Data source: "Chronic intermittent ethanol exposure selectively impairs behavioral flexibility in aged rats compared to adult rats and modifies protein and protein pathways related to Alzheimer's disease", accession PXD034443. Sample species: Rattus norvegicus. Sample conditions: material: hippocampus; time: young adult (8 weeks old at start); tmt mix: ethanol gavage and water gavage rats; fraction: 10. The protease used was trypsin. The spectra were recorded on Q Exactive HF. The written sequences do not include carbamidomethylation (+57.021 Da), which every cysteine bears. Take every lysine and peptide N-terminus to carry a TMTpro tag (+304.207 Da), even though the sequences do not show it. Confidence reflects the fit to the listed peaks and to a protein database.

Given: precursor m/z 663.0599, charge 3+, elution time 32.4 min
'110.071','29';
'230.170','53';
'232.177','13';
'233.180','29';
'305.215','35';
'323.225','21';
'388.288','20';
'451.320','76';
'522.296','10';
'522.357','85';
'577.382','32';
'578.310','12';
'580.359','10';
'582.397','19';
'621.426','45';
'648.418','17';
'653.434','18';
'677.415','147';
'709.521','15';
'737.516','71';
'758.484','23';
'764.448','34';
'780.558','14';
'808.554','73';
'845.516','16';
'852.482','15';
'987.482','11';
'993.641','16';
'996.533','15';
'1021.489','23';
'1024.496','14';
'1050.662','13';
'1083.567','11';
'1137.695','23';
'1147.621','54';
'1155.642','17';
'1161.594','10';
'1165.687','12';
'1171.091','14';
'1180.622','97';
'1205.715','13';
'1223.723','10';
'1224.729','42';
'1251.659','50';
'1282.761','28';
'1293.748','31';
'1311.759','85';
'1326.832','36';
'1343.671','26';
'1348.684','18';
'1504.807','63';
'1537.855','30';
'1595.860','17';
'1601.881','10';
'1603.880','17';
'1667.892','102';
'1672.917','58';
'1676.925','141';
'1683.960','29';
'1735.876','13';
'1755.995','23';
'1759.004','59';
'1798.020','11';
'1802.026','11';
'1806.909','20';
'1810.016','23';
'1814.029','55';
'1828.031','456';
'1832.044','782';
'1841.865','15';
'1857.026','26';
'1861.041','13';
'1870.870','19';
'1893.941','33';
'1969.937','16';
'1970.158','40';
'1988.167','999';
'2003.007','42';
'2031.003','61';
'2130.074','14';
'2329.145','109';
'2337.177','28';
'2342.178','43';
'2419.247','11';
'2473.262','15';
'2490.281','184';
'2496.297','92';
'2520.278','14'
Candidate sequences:
1. KAPSGSSSPEK	high, 90%
PTMs: only the fixed ones; Mass error: +0.6 ppm; Cleavages seen: 6 of 10; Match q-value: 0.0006; Protein match: Ankyrin 3 (Ank3, A0ABK0M8U1); Protein positions: 2619-2629; Taxon: Rattus norvegicus
Marked peaks: y3 677.42 | y1 451.32 | b2 808.55 | b1 737.52 | whole tag 305.22 | y4 764.45 | a1 709.52 | a2 780.56 | b7-H2O 1205.72 | b7 1223.72 | y2 580.36